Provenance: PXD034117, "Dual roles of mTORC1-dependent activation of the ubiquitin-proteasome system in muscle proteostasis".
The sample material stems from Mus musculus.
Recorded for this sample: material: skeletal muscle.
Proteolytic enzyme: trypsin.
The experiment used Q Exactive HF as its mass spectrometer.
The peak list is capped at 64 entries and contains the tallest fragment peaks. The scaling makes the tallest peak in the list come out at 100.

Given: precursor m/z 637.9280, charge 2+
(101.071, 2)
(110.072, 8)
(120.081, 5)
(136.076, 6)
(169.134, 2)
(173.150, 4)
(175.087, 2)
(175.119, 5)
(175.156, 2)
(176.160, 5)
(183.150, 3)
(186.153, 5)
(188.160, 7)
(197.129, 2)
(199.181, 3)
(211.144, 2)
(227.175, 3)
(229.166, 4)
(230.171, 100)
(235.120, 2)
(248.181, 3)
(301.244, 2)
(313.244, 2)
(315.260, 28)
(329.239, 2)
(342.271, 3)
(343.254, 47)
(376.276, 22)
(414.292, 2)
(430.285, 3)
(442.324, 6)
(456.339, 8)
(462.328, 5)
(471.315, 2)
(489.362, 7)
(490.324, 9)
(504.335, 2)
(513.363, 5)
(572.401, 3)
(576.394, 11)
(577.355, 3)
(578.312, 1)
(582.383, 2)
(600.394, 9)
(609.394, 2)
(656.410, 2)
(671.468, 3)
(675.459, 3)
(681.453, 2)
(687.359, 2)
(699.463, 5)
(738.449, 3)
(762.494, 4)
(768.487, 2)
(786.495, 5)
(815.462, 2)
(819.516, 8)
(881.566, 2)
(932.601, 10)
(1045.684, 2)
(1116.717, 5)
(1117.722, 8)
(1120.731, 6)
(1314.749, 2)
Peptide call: (tmt)-ILGSVSLK(tmt)
Posterior probability: 0.99
Mods: a TMT 6/10/11-plex tag on the N-terminus and a TMT 6/10/11-plex tag on K8; Molecular formula: C53[13C]8H109N11[15N]2O15; Monoisotopic mass: 1273.8375 Da; Explained intensity: 66%; Protein match: Peroxisomal biogenesis factor 3 (Pex3, Q9QXY9); Position in protein: 190-197; Residues whose order the peaks leave open: none
Assigned peaks:
m/z 376.276: y1 +K(tmt)
m/z 489.362: y2 +L
m/z 576.394: y3 +S
m/z 675.459: y4 +V
m/z 762.494: y5 +S
m/z 819.516: y6 +G
m/z 932.601: y7 +L
m/z 343.254: b1 +(tmt)-I
m/z 456.339: b2 +L
m/z 513.363: b3 +G
m/z 600.394: b4 +S
m/z 699.463: b5 +V
m/z 786.495: b6 +S
m/z 582.383: b4-H2O
m/z 681.453: b5-H2O
m/z 768.487: b6-H2O
m/z 881.566: b7-H2O
m/z 315.260: a1
m/z 572.401: a4
m/z 671.468: a5
m/z 230.171: intact tag